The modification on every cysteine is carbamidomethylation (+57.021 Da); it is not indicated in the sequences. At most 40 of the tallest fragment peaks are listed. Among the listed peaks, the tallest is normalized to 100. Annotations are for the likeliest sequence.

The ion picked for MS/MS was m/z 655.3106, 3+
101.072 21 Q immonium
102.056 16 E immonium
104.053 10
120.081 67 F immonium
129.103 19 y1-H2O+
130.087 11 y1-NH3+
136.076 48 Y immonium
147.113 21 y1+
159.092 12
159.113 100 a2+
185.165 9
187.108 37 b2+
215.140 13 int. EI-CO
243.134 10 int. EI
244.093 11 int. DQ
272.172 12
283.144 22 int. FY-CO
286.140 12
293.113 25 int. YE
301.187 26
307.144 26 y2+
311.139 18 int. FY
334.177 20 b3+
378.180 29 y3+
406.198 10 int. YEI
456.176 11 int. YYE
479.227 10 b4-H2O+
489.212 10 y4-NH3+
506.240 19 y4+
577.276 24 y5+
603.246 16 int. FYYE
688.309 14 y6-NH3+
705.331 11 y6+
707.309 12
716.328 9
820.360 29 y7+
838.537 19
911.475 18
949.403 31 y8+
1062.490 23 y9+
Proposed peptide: SVFYYEILEDQAQACK
Confidence in the match: very high, 99%
Precursor error: +3.4 ppm | Matched intensity: 84% | Neutral mass: 1962.910 Da | Peptide ends: one end was not made by the enzyme | Order taken from the database: S1-V2, Y4-I7

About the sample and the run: Sample species: Actinia fragacea. SDT lysis with sonication (tissues homogenised), FASP with trypsin digestion, C18 desalting; nano-LC-MS/MS on PepMap C18 column, Q Exactive HF, positive mode, data-dependent top-15 acquisition. Proteins were cut into peptides with trypsin. MS instrument: Q Exactive HF | fragmentation: HCD.